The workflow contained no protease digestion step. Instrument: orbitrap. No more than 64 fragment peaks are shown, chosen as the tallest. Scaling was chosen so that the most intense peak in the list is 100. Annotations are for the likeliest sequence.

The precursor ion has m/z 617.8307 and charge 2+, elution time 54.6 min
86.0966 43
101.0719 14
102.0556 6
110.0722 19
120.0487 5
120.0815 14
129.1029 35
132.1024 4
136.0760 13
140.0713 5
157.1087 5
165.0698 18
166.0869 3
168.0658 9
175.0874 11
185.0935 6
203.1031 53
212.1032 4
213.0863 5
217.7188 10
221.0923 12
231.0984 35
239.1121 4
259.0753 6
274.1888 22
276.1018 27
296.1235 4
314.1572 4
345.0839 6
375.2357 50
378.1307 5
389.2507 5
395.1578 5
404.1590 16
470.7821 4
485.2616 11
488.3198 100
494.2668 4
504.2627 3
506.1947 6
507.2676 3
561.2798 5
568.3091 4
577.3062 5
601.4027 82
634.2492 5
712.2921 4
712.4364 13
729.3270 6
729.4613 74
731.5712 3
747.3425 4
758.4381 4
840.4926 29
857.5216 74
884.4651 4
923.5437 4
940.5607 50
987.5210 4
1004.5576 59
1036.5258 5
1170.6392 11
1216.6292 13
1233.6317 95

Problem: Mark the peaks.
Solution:
* 274.1888 = y2 +RV
* 375.2357 = y3 +T
* 488.3198 = y4 +L
* 601.4027 = y5 +I
* 729.4613 = y6 +Q
* 857.5216 = y7 +Q
* 1004.5576 = y8 +M[Oxidation]
* 231.0984 = b2 +TE
* 378.1307 = b3 +M[Oxidation]
* 506.1947 = b4 +Q
* 634.2492 = b5 +Q
* 747.3425 = b6 +I
* 712.4364 = y6-NH3
* 840.4926 = y7-NH3
* 940.5607 = y8-CH4SO
* 987.5210 = y8-NH3
* 494.2668 = y8-NH3++
* 213.0863 = b2-H2O
* 729.3270 = b6-H2O
* 203.1031 = a2
* 276.1018 = int M[Oxidation]Q
* 404.1590 = int M[Oxidation]QQ
* 86.0966 = Imm-L/I
* 101.0719 = Imm-Q
* 102.0556 = Imm-E

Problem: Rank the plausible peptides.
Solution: TEM[Oxidation]QQILTRV 99%

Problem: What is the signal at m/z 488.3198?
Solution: The ion at m/z 488.3198 is y4, corresponding to the last 4 residues (LTRV), charge 1+.

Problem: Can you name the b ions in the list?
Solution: b2, b3, b4, b5 and b6.

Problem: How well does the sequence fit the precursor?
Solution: The m/z should be 617.8266 in theory, so the error is +6.6 ppm.